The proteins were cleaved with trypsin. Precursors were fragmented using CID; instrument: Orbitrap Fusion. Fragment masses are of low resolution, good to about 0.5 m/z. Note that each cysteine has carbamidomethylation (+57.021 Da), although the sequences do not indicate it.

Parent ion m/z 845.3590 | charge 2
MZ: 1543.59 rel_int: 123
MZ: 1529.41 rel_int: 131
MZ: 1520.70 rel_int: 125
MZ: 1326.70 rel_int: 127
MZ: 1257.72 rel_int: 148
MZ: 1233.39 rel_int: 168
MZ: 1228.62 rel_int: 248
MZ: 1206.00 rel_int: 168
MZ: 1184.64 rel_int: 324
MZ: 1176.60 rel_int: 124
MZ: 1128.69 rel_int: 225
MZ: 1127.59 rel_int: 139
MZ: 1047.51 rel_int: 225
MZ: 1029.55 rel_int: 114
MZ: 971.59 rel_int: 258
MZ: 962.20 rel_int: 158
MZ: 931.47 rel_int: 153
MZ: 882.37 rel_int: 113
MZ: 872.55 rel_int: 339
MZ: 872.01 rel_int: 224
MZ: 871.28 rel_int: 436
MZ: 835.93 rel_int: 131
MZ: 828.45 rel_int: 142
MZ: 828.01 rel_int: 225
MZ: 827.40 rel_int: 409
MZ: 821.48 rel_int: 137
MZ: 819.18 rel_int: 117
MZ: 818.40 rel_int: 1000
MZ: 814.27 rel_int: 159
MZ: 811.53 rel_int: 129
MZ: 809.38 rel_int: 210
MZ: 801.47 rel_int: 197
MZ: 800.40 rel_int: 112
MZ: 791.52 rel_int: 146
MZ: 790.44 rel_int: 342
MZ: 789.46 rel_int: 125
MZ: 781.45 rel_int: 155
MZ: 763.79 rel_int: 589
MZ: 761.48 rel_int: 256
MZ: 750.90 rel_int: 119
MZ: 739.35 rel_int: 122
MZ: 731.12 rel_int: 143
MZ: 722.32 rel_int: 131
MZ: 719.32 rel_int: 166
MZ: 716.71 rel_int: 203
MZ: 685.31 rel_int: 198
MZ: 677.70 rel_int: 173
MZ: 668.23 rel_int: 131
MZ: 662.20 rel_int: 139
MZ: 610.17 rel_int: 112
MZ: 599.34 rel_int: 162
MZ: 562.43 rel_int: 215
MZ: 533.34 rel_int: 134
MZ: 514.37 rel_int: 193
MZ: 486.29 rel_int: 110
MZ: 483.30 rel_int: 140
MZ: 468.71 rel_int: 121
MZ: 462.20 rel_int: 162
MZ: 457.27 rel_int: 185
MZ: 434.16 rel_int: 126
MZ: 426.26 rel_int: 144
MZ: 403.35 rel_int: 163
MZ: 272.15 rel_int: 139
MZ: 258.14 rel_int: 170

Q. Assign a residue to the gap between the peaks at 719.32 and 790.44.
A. Here the gap is 71.12, a match for alanine (A) with its residue mass of 71.04.

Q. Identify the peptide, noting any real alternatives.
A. AGEQAGEEQAGEAGEEK
How sure: high

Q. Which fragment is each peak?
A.
258.14,b3
457.27,b5
462.20,y4
486.29,a6
514.37,b6
533.34,y5
719.32,y7
781.45,y15^2
790.44,y8
791.52,y8 13C
882.37,b9-18
971.59,b10
1029.55,y10-18
1047.51,y10
1176.60,y11
1228.62,b13
1543.59,b16

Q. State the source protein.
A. Uncharacterized protein (AB1Y20_001951, A0AB34J903), residues 140 to 156.

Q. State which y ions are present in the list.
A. y4, y5, y7, y8, y10, y11 and y15.

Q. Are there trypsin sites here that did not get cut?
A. It has none.